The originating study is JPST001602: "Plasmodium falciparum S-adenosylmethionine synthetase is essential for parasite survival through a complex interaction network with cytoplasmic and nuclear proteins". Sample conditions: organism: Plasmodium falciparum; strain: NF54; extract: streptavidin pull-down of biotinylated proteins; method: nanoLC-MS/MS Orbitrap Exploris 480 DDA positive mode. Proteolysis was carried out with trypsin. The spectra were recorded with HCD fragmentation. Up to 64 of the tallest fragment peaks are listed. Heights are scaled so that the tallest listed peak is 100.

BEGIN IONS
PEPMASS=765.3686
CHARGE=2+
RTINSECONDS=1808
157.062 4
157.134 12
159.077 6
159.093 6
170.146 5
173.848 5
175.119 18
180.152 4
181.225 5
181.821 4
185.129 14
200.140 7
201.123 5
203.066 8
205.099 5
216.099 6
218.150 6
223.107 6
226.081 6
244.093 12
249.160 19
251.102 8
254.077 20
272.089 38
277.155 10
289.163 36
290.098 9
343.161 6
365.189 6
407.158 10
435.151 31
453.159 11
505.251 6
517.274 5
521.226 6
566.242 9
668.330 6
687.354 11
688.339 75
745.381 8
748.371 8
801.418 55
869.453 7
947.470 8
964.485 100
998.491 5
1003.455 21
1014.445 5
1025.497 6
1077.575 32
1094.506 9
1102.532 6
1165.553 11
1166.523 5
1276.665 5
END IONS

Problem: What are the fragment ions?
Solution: 175.12 y1+ +R; 289.16 y2+ +N; 517.27 y4+ +LD; 688.34 y6+ +GN; 801.42 y7+ +I; 964.49 y8+ +Y; 1077.58 y9+ +I; 203.07 b2+ +DS; 290.10 b3+ +S; 453.16 b4+ +Y; 566.24 b5+ +I; 947.47 y8-NH3+; 272.09 b3-H2O+; 435.15 b4-H2O+; 223.11 internal-SY-CO; 249.16 internal-YI-CO; 251.10 internal-SY; 277.16 internal-YI; 343.16 internal-NLD

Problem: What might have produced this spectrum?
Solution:
- DSSYIYIGNLDNR: very high, 99%

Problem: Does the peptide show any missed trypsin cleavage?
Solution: No.

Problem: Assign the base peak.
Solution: The identity of the m/z 964.485 peak is y8+: the last 8 residues (YIGNLDNR), charge 1+.